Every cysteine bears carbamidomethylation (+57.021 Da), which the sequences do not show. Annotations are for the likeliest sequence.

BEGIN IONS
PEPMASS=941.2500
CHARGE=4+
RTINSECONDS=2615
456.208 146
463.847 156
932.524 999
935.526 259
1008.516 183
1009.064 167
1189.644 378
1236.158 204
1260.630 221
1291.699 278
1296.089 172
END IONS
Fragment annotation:
- 932.524: y8
- 1291.699: b13
- 1236.158: y25^2
- 1008.516: b10
- 456.208: internal-PDSGV
Putative peptide: EQPAPSADLVIAVPDSGVPAAIGFAQASGIPYDVGLIR [0.60]; other [0.40]

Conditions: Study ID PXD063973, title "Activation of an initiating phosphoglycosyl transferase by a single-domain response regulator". Sample: Myxococcus xanthus DK 1622. Experimental condition: strain: DK1622 background; material: cells. The digestion used trypsin. Fragment spectra were generated by HCD and measured on Orbitrap Exploris 480.